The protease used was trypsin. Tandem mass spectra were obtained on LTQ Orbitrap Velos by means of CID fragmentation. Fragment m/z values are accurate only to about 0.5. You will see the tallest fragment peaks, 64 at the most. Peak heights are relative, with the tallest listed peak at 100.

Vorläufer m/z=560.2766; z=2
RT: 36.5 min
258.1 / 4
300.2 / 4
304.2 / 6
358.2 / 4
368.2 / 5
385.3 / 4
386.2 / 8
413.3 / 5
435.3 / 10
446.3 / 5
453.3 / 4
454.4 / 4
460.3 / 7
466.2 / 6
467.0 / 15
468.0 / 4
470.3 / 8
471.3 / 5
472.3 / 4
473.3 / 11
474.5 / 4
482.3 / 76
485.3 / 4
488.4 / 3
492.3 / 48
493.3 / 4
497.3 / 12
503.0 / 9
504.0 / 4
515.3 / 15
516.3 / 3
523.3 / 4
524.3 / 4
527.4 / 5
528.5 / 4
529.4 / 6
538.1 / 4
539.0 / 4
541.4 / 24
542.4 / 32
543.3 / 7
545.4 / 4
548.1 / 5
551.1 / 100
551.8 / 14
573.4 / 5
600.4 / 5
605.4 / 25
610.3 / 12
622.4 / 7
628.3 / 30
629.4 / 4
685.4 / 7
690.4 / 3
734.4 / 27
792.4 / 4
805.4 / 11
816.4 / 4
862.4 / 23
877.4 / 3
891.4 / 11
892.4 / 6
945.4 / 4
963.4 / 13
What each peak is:
304.2 y2
435.3 y3
492.3 y4
605.4 y5
734.4 y6
805.4 y7
862.4 y8
963.4 y9
482.3 y9++
258.1 b3
386.2 b5
515.3 b6
628.3 b7
685.4 b8
816.4 b9
945.4 b10
473.3 y9-H2O++
368.2 b5-H2O
497.3 b6-H2O
610.3 b7-H2O
358.2 a5
600.4 a7
551.1 precursor-H2O++
493.3 y4 isotope
516.3 b6 isotope
629.4 b7 isotope
Call: GVTGAELGMER [almost certain]
Elemental formula: C45H78N14O17S; Mass error: -0.3 ppm; Explained intensity: 65%; Bond coverage: 9 of 10